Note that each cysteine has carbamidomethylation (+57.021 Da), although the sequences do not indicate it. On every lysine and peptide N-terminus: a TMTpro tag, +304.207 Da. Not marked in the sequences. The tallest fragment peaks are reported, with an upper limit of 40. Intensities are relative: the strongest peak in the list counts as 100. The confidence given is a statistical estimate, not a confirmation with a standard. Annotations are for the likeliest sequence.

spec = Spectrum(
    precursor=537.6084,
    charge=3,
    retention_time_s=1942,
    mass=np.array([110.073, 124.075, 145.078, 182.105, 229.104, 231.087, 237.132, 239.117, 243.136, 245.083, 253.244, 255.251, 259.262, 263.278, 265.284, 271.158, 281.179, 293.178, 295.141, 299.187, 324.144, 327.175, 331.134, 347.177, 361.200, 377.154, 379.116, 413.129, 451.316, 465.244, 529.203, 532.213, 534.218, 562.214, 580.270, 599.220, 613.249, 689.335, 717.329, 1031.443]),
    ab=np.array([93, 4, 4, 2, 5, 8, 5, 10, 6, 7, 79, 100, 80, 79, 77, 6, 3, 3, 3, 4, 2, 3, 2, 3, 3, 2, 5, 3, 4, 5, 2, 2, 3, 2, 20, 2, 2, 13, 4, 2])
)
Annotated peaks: none made
Best candidate: unassigned
Measured neutral mass: 1609.803 Da

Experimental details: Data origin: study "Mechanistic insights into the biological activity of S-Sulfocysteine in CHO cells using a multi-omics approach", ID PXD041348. This sample is of Cricetulus griseus origin. Conditions of this sample: run type: fraction series; strain: CHO-K1 GS; material: cells; extract: tryptic peptides, high pH reversed-phase fraction; fraction: fraction 1. The sample was digested using trypsin. Spectra from timsTOF Pro.